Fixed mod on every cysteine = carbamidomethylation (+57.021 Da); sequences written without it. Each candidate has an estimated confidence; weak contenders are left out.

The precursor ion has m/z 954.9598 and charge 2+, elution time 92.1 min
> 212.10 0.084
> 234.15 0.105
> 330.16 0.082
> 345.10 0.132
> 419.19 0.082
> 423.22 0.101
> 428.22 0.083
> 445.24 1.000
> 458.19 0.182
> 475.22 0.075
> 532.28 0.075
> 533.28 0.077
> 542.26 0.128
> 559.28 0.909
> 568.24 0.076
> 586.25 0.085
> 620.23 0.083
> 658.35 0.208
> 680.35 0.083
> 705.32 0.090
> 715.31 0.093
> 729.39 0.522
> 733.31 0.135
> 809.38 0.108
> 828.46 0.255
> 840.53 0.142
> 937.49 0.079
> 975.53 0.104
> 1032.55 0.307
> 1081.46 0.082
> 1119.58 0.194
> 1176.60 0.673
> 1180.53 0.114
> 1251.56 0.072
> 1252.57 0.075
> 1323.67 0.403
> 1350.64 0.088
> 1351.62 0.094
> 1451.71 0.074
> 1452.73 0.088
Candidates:
  IGDGDQFGSGFVAVNPNSK [0.99]
Formula: C83H125N23O29; Precursor error: +1.9 ppm; Explained intensity: 84%; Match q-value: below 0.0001; Precursor neutral mass: 1907.905 Da; Stretches of unproven order: I1-D5, P16-N17, S18-K19
Fragment annotation: 212.10: int NP | 234.15: y2 | 345.10: int GDGD | 428.22: y4-NH3 | 445.24: y4 | 458.19: b5 | 542.26: y5-NH3 | 559.28: y5 | 568.24: b6-H2O | 586.25: b6 | 658.35: y6 | 705.32: a7 | 715.31: b7-H2O | 729.39: y7 | 733.31: b7 | 828.46: y8 | 975.53: y9 | 1032.55: y10 | 1081.46: b11 | 1119.58: y11 | 1176.60: y12 | 1180.53: b12 | 1251.56: b13 | 1252.57: b13 isotope | 1323.67: y13 | 1350.64: b14 | 1451.71: y14

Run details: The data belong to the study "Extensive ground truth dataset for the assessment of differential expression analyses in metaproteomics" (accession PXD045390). The proteins had been digested by trypsin. The fragmentation method was HCD, and the measurements were made on Orbitrap Exploris 480.